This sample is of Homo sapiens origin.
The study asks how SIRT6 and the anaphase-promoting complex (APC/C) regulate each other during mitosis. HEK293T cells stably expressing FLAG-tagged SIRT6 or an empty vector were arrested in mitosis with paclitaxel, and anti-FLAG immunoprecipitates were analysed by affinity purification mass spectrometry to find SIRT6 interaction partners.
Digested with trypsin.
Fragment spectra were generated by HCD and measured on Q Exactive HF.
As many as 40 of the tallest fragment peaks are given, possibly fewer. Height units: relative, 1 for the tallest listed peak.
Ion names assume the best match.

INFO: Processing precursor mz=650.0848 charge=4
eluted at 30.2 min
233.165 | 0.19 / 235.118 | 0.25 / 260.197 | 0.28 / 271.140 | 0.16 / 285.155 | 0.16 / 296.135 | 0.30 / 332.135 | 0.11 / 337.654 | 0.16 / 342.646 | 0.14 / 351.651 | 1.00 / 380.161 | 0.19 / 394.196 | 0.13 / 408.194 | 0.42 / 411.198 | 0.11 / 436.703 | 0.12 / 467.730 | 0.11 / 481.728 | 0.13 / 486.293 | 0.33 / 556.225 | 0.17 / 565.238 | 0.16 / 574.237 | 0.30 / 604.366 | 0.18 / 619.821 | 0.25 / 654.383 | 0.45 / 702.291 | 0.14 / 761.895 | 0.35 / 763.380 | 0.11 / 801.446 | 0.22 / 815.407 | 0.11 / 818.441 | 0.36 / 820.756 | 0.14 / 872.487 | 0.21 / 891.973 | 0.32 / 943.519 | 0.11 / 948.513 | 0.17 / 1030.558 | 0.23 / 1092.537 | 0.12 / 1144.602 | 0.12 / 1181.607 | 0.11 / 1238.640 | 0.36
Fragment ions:
235.118	b(2)
260.197	y(2)
285.155	int IGN
332.135	b(3)-H2O
342.646	b(6)-H2O²⁺
351.651	b(6)²⁺
408.194	b(7)²⁺
481.728	b(8)²⁺
556.225	b(5)-H2O
565.238	int PDSHQ
574.237	b(5)
604.366	y(5)
619.821	y(10)²⁺
702.291	b(6)
761.895	y(13)²⁺
818.441	y(14)²⁺
820.756	y(21)³⁺
891.973	y(15)²⁺
948.513	y(16)²⁺
1238.640	y(10)
Proposed sequence: HPDSHQLFIGNLPH[+57.0215]EVDKSELK
Confidence: 20%
Not ruled out: HPDSHQLFIGNLPHEVD[+57.0215]KSELK (confidence 10%); HPDSHQLFIGNLPHE[+57.0215]VDKSELK (confidence 5%)